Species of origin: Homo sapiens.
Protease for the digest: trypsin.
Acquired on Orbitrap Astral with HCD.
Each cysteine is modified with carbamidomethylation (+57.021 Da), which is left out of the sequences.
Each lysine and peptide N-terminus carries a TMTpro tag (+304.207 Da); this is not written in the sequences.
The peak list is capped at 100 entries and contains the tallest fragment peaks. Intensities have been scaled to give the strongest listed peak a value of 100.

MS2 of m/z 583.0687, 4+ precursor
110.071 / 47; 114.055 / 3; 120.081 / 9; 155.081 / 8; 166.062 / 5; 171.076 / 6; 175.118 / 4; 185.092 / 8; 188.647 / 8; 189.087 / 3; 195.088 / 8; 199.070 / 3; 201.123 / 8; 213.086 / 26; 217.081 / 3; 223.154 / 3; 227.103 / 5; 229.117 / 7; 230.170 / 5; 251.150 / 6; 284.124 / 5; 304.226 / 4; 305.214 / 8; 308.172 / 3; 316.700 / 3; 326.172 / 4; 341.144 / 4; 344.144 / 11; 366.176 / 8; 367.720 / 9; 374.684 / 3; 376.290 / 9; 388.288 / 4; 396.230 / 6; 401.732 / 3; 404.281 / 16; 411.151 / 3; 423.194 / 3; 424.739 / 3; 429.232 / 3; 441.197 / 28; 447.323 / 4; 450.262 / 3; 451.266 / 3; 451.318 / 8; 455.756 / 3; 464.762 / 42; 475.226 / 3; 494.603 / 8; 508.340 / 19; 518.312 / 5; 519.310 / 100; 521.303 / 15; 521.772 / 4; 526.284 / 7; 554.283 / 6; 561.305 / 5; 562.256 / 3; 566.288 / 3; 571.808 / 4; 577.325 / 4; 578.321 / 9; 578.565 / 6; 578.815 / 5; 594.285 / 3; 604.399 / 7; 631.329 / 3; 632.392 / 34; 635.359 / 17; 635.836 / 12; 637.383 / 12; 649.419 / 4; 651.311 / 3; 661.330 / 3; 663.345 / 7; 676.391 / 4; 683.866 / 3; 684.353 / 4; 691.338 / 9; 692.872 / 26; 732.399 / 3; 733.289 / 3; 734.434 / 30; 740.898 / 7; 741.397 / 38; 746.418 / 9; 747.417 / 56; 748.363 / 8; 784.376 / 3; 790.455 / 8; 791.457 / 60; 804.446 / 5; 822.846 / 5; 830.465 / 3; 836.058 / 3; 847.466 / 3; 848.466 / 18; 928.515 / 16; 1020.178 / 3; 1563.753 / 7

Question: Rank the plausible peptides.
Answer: VDIDTPDIDIHGPEGK
Posterior probability: 99%
Next best: none

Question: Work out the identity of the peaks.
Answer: [(519.310, "b2"), (791.457, "y5"), (747.417, "b4"), (110.071, "imm H"), (464.762, "y6^2"), (741.397, "y11^2"), (632.392, "b3"), (734.434, "y4"), (441.197, "internal PDID"), (692.872, "y10^2"), (213.086, "internal PD"), (508.340, "y2"), (848.466, "b5"), (635.359, "y9^2"), (404.281, "b1"), (928.515, "y6"), (521.303, "y7^2"), (637.383, "y3"), (344.144, "internal DID"), (376.290, "a1"), (367.720, "y4^2"), (691.338, "internal PDIDIH"), (494.603, "y11^3"), (155.081, "internal GP"), (185.092, "internal PD-CO"), (451.318, "y1"), (201.123, "internal DI-CO"), (195.088, "internal HG"), (366.176, "internal DIH"), (305.214, "cleaved tag"), (229.117, "internal DI"), (604.399, "a3"), (396.230, "y5^2"), (578.565, "parent-H2O^4"), (251.150, "internal IH"), (554.283, "internal PDIDI"), (284.124, "internal GPE"), (578.815, "y8^2"), (227.103, "internal PE"), (341.144, "internal GPEG"), (326.172, "internal PDI"), (684.353, "y10-NH3^2"), (199.070, "internal DT-H2O"), (308.172, "internal IHG"), (732.399, "y11-H2O^2"), (217.081, "internal DT"), (189.087, "internal DT-CO"), (683.866, "y10-H2O^2"), (423.194, "internal DIHG"), (455.756, "y6-H2O^2"), (223.154, "internal IH-CO")]

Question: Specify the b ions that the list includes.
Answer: b1, b2, b3, b4 and b5.

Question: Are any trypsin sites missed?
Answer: No.

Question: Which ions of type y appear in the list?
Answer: y1, y2, y3, y4, y5, y6, y7, y8, y9, y10 and y11.

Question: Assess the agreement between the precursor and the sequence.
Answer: Theoretical m/z = 583.0687, thus error = -0.1 ppm.